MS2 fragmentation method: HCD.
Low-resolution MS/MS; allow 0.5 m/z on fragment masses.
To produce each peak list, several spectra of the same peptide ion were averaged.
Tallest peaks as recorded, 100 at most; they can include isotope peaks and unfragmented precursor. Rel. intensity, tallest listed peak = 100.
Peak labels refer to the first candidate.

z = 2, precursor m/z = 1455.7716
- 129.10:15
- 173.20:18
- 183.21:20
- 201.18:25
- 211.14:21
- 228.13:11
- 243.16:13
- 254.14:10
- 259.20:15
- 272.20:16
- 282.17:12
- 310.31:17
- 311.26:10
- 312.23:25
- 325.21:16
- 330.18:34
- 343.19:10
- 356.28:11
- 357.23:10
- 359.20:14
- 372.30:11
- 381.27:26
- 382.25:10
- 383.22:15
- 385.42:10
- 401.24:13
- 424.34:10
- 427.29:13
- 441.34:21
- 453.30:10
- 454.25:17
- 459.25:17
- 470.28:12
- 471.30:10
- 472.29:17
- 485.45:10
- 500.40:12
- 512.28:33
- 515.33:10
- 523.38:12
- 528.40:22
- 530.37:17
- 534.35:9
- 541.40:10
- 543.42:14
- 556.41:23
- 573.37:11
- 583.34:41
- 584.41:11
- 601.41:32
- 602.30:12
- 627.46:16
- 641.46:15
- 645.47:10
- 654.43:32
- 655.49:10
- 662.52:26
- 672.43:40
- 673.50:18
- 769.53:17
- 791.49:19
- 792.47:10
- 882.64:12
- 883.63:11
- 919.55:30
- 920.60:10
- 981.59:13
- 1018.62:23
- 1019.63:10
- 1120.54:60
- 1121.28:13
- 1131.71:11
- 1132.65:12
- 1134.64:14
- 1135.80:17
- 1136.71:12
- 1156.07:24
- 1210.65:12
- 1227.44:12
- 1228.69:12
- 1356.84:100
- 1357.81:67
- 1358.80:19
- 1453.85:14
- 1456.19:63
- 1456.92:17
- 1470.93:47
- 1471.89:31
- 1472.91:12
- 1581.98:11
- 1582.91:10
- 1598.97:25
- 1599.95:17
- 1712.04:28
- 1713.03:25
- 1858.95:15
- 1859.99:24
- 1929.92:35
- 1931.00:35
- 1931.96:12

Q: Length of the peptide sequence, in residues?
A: 26 amino acid residues.

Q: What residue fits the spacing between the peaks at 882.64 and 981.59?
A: The match is valine (V): gap 98.95, residue mass 99.07.

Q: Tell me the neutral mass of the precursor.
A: 2909.529 Da, which is the difference m/z − 1.00728 multiplied by 2.

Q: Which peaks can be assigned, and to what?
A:
1356.84	y11
1357.81	y11 iso1
1120.54	y19++
1470.93	y12
583.34	b6-H2O
672.43	b7
330.18	b3
512.28	b5-H2O
654.43	b7-H2O
601.41	b6
1471.89	y12 iso1
919.55	y7
1712.04	y14
662.52	y5
1713.03	y14 iso1
201.18	b2
1598.97	y13
312.23	b3-H2O
1018.62	y8
441.34	b4-H2O
183.21	b2-H2O
791.49	y6
173.20	a2
673.50	b7 iso1
769.53	b8
459.25	b4
1599.95	y13 iso1
530.37	b5
1858.95	y15
359.20	y3
981.59	b10
882.64	b9
602.30	b6 iso1
1131.71	y9
573.37	a6
584.41	b6-H2O iso1
1019.63	y8 iso1
655.49	b7-H2O iso1
515.33	y4
792.47	y6 iso1
920.60	y7 iso1
645.47	y5-NH3

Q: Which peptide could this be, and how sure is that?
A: SLEEAAAPLVAFLQNPQLVQEFRPDK (confidence 0.99)